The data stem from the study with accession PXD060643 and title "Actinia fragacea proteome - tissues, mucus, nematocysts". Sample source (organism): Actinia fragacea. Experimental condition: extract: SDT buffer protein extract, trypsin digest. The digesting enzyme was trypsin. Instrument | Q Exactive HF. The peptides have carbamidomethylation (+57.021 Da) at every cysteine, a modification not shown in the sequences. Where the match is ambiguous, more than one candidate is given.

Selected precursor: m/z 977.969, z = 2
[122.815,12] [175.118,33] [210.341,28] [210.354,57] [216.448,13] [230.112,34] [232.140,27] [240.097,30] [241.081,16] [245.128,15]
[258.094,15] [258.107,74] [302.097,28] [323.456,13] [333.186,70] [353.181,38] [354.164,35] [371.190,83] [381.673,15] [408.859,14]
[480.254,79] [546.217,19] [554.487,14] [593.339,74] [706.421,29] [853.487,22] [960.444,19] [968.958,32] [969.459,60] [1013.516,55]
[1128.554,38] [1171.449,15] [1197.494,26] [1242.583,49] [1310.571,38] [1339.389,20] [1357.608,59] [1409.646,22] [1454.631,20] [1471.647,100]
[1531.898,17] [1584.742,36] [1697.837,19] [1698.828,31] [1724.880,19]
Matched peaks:
175.118  y1
230.112  a2
232.140  y2
240.097  b2-H2O
241.081  b2-NH3
258.107  b2
333.186  y3
353.181  b3-H2O
354.164  b3-NH3
371.190  b3
480.254  y4
593.339  y5
706.421  y6
853.487  y7
968.958  precursor-H2O++
969.459  precursor-NH3++
1013.516  y8
1128.554  y9
1242.583  y10
1357.608  y11
1454.631  y12-NH3
1471.647  y12
1584.742  y13
1697.837  y14
1698.828  y14 isotope
Candidates:
#1 QELLNDNDCFILFTGR	99%
Modified residues: only the fixed ones | Formula: C85H131N23O28S | Theoretical neutral mass: 1953.9255 Da | Share of listed intensity explained: 73% | Bonds covered: 14 of 15 | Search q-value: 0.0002 | Observed mass: 1953.923 Da